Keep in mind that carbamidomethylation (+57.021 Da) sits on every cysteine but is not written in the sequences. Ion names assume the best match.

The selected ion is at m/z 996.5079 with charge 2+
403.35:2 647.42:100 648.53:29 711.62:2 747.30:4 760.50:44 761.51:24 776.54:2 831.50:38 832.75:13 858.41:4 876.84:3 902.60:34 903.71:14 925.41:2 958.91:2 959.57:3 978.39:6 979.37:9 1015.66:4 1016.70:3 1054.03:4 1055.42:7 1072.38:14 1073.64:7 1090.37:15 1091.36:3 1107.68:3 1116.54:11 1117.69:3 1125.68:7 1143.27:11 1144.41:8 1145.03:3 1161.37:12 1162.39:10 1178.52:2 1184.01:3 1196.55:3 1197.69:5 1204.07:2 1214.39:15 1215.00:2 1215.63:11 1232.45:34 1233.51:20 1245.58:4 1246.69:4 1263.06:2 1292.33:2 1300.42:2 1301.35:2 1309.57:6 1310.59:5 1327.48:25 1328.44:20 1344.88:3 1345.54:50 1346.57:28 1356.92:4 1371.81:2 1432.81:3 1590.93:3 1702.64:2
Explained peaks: y5 = 647.42; y6 = 760.50; y7 = 831.50; y8 = 902.60; y9 = 1015.66; y10 = 1116.54; y11 = 1245.58; b7 = 747.30; b10 = 1090.37; b11 = 1161.37; b12 = 1232.45; b13 = 1345.54; b16 = 1702.64; b10-H2O = 1072.38; b11-H2O = 1143.27; b12-H2O = 1214.39; b13-H2O = 1327.48; y5 isotope = 648.53; y6 isotope = 761.51; y8 isotope = 903.71; b10 isotope = 1091.36; y10 isotope = 1117.69; b11-H2O isotope = 1144.41; b11 isotope = 1162.39; b12 isotope = 1233.51; b13-H2O isotope = 1328.44; b13 isotope = 1346.57
Candidate: GSDLSTWETLAALPFLDR
Posterior probability: 0.99
Also possible: none in contention
Modifications: none; Chemical formula: C90H138N22O29; Calculated monoisotopic mass: 1991.0000 Da; Precursor error: +0.6 ppm; Share of listed intensity explained: 80%; Bond coverage: 8 of 17; Protein match: Mannosyltransferase (Os01g0209000, A0A0P0UZP0); Location: 519-536; Protein's organism: Oryza sativa; Precursor neutral mass: 1991.001 Da; Stretches of unproven order: G1-W7, P14-L16, D17-R18

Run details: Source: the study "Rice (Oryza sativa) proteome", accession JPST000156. Sample organism: Oryza sativa. Tryptic digests of cultured rice cell proteins, optionally fractionated by SCX or IEF; nanoLC-MS/MS on an LTQ Orbitrap hybrid ion trap-orbitrap. Sample conditions: material: undifferentiated cultured cells; extract: tryptic digest. The protein sample was treated with trypsin for digestion. The data come from LTQ Orbitrap. Fragments were measured at unit resolution, so match them within 0.5 m/z.